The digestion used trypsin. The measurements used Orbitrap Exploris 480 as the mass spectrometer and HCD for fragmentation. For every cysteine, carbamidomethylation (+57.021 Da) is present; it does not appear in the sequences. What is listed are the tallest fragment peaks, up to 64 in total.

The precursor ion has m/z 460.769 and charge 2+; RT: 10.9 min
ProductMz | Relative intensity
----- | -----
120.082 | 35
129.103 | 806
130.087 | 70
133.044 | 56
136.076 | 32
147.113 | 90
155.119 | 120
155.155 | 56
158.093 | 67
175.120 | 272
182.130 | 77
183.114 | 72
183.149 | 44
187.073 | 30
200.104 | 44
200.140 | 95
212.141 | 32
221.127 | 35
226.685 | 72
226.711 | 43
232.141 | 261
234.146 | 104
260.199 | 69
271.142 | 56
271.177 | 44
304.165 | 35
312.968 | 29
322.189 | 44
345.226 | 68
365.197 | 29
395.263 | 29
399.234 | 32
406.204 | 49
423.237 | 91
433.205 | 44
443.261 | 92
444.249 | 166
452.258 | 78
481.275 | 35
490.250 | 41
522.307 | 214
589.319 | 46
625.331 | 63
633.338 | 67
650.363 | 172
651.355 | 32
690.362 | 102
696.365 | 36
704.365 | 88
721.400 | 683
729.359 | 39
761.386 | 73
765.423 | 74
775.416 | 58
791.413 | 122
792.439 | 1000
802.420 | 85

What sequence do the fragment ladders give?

With a charge of 2+, the precursor at m/z 460.769 amounts to 919.523 Da as a neutral molecule.

Reading the y ions from the C-terminus, with water plus a proton (19.018) as the start:
y1 175.120: +156.102 = R
y2 322.189: +147.069 = F
y3 423.237: +101.048 = T
y4 522.307: +99.070 = V
y5 650.363: +128.056 = Q
y6 721.400: +71.037 = A
y7 792.439: +71.039 = A
Step from the final y ion to the whole peptide (MH+): 128.09 = K

b ladder, read from the N-terminal end, beginning with a proton (1.007):
b2 200.140: +199.133 = possibly A + K (order not shown)
b3 271.177: +71.037 = A
b4 399.234: +128.057 = Q

The assignment is KAAQVTFR, and calculation gives its mass as 919.524 Da.

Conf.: almost certain, 99%
Fragment assignments: [(120.082, "imm F"), (158.093, "y1-NH3"), (175.120, "y1"), (182.130, "b2-H2O"), (183.114, "b2-NH3"), (200.104, "internal AQ"), (200.140, "b2"), (271.142, "internal AAQ"), (271.177, "b3"), (322.189, "y2"), (399.234, "b4"), (423.237, "y3"), (452.258, "precursor-NH3++"), (481.275, "b5-NH3"), (522.307, "y4"), (633.338, "y5-NH3"), (650.363, "y5"), (721.400, "y6"), (775.416, "y7-NH3"), (792.439, "y7")]